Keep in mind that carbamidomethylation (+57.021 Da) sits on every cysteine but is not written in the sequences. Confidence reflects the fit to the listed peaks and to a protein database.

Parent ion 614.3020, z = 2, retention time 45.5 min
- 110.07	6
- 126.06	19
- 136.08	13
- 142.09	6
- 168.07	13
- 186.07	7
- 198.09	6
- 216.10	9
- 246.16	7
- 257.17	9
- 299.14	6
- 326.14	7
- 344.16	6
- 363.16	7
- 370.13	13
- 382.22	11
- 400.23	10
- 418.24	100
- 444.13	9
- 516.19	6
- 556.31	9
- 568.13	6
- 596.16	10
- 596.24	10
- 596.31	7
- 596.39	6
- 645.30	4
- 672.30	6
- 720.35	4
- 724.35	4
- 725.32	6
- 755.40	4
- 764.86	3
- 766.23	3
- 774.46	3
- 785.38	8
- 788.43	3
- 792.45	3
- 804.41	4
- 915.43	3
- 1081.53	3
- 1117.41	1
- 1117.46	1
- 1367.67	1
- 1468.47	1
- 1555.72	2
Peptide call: GASQVIAQYYQ (confidence 80%)
Precursor neutral mass: 1226.589 Da
Peak annotations:
- 110.07	6 <unassigned>
- 126.06	19 <unassigned>
- 136.08	13 <imm. Y>
- 142.09	6 <unassigned>
- 168.07	13 <unassigned>
- 186.07	7 <unassigned>
- 198.09	6 <unassigned>
- 216.10	9 <b3>
- 246.16	7 <unassigned>
- 257.17	9 <unassigned>
- 299.14	6 <unassigned>
- 326.14	7 <unassigned>
- 344.16	6 <b4>
- 363.16	7 <unassigned>
- 370.13	13 <unassigned>
- 382.22	11 <unassigned>
- 400.23	10 <unassigned>
- 418.24	100 <unassigned>
- 444.13	9 <unassigned>
- 516.19	6 <unassigned>
- 556.31	9 <b6>
- 568.13	6 <unassigned>
- 596.16	10 <unassigned>
- 596.24	10 <unassigned>
- 596.31	7 <unassigned>
- 596.39	6 <unassigned>
- 645.30	4 <unassigned>
- 672.30	6 <y5>
- 720.35	4 <unassigned>
- 724.35	4 <unassigned>
- 725.32	6 <unassigned>
- 755.40	4 <b8>
- 764.86	3 <unassigned>
- 766.23	3 <unassigned>
- 774.46	3 <unassigned>
- 785.38	8 <y6>
- 788.43	3 <unassigned>
- 792.45	3 <unassigned>
- 804.41	4 <unassigned>
- 915.43	3 <unassigned>
- 1081.53	3 <b10>
- 1117.41	1 <unassigned>
- 1117.46	1 <unassigned>
- 1367.67	1 <unassigned>
- 1468.47	1 <unassigned>
- 1555.72	2 <unassigned>

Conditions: Sample details: organism: Physcomitrella patens. Peptides were produced with trypsin as the protease. Instrument: TripleTOF 5600.